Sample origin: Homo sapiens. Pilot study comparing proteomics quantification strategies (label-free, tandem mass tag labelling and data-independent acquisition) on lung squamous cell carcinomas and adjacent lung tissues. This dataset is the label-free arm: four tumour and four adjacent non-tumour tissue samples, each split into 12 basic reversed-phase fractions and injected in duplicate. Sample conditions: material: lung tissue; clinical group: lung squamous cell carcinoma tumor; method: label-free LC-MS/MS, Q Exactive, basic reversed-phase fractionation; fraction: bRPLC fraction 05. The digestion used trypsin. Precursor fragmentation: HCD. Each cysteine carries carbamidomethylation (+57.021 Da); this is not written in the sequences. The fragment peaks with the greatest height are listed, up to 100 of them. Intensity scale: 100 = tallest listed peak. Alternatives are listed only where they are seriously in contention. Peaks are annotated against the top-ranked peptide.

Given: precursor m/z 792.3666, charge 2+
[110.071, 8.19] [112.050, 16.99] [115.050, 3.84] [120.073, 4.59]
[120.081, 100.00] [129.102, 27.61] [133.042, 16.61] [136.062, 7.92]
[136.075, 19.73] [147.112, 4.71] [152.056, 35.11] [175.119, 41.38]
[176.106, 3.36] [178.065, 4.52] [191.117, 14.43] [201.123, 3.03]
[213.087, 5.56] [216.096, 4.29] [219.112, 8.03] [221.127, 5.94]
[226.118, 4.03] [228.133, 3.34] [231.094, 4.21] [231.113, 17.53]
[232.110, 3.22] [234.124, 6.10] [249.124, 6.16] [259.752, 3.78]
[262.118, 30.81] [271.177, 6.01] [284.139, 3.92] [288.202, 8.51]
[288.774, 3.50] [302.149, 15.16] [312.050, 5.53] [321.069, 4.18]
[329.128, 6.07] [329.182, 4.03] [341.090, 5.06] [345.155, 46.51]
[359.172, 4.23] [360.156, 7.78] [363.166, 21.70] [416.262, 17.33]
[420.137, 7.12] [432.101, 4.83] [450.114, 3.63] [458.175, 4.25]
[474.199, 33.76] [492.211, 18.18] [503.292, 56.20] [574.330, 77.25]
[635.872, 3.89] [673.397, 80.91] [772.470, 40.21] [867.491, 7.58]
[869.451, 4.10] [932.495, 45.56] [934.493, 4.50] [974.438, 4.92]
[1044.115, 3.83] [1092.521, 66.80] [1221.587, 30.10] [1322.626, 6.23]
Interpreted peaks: 115.050 -> b1; 120.081 -> immonium F; 133.042 -> immonium C(cam); 175.119 -> y1; 216.096 -> internal-SQ; 221.127 -> internal-FT-CO; 231.113 -> internal-FT-H2O; 234.124 -> a2; 249.124 -> internal-FT; 262.118 -> b2; 271.177 -> y2-NH3; 288.202 -> y2; 321.069 -> internal-CC; 329.182 -> internal-SQL; 345.155 -> b3-H2O; 359.172 -> internal-CVV; 363.166 -> b3; 416.262 -> y3; 420.137 -> internal-CCV; 432.101 -> internal-ECC-H2O; 450.114 -> internal-ECC; 474.199 -> b4-H2O; 492.211 -> b4; 503.292 -> y4; 574.330 -> y5; 673.397 -> y6; 772.470 -> y7; 932.495 -> y8; 1092.521 -> y9; 1221.587 -> y10; 1322.626 -> y11
Possible sequences:
1. [Carbamyl]-AFTECCVVASQLR (0.99)
Modified residues: carbamylation on the N-terminus; Calculated mass: 1582.7232 Da; Error: -2.9 ppm; Intensity explained: 76%; Bond coverage: 12 of 12; Source protein: Complement C5 (C5, P01031); Protein's organism: Homo sapiens; Measured neutral mass: 1582.719 Da; Residues the ladder does not order: none